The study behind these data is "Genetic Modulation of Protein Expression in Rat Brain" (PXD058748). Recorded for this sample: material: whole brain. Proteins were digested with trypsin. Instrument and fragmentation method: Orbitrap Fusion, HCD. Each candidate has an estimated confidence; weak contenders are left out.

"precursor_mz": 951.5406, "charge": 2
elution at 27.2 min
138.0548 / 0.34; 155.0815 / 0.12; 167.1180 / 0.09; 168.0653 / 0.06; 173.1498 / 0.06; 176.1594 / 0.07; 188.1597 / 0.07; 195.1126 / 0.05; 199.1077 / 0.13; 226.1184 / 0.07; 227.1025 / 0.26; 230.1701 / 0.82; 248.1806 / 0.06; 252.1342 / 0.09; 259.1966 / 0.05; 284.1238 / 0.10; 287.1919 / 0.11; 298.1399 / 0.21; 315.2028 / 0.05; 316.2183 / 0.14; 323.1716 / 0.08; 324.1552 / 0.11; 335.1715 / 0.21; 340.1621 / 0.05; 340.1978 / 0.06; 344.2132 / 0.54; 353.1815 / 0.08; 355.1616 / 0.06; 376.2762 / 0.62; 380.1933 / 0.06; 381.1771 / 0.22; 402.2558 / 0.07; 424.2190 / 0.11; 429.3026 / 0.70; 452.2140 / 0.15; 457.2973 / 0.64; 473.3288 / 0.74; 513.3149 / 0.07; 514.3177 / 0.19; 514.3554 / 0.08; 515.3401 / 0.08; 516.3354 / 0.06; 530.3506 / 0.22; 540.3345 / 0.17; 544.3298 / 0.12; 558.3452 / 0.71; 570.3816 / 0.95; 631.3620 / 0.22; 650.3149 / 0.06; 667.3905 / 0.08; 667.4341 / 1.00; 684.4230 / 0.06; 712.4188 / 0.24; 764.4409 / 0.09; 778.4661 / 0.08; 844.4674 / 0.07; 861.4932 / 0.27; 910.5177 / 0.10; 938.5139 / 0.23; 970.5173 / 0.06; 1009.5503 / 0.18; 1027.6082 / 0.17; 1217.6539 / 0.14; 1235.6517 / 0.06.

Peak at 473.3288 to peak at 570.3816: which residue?
Difference 97.0528, in line with proline (P) (residue mass 97.0528).

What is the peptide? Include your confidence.
[TMT6plex]-GGITPGPEAPEPPPK[TMT6plex]
Reliability: 0.99

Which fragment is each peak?
ion	m/z
internal PG	155.0815
internal PP-CO	167.1180
internal PP	195.1126
internal TP	199.1077
internal PE	227.1025
cleaved tag	230.1701
internal PGP	252.1342
a1	259.1966
internal GPE	284.1238
b1	287.1919
internal PEA	298.1399
a2	316.2183
internal PEP	324.1552
b2	344.2132
internal TPGP	353.1815
internal GPEA	355.1616
y1	376.2762
internal PGPE	381.1771
a3	429.3026
internal PGPEA	452.2140
b3	457.2973
y2	473.3288
a4	530.3506
b4-H2O	540.3345
b4	558.3452
y3	570.3816
y4	667.4341
a6	684.4230
b6	712.4188
y5-H2O	778.4661
a8	910.5177
b8	938.5139
b9	1009.5503
b11	1235.6517

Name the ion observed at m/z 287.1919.
For m/z 287.1919, the assignment is b1: the first residue (G), charge 1+.

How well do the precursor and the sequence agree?
The mass error is +0.1 ppm, as the calculated m/z is 951.5405.

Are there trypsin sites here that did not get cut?
No.